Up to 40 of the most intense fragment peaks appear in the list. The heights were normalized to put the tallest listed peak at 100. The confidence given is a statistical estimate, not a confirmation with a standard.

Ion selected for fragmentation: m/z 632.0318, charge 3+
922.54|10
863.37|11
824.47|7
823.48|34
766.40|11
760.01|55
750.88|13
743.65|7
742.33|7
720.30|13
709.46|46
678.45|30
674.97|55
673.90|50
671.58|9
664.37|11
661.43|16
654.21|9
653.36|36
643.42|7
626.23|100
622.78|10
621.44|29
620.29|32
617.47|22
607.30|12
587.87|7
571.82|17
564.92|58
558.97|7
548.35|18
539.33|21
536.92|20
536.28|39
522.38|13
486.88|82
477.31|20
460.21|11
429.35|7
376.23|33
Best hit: [+229.1629]-ILTYHDVGLNYK[+229.1629] - almost certain
Theoretical neutral mass: 1893.0766 Da
Intensity explained: 58%
Bond coverage: 8 of 11
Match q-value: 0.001
Species: Homo sapiens
Precursor neutral mass: 1893.074 Da
Order not shown by the fragments: I1-Y4
Labelled peaks:
922.54|10 y6
863.37|11 none
824.47|7 y5 iso1
823.48|34 y5
766.40|11 y4
760.01|55 b11 2+
750.88|13 b11-H2O 2+
743.65|7 none
742.33|7 none
720.30|13 b4 or y10 2+
709.46|46 none
678.45|30 b10 2+
674.97|55 none
673.90|50 none
671.58|9 none
664.37|11 none
661.43|16 none
654.21|9 y3 iso1
653.36|36 y3
643.42|7 none
626.23|100 precursor-H2O 3+
622.78|10 none
621.44|29 none
620.29|32 none
617.47|22 none
607.30|12 none
587.87|7 y8 2+
571.82|17 none
564.92|58 b8 2+
558.97|7 none
548.35|18 none
539.33|21 y2
536.92|20 none
536.28|39 b7 2+
522.38|13 y2-NH3
486.88|82 b6 2+
477.31|20 none
460.21|11 none
429.35|7 b5 2+
376.23|33 y1

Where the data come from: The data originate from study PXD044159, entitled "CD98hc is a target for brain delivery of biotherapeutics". The sample was prepared from Homo sapiens. Digestion was done with trypsin. The fragmentation method was CID, and the measurements were made on Orbitrap Fusion. Fragment tolerance: 0.5 m/z.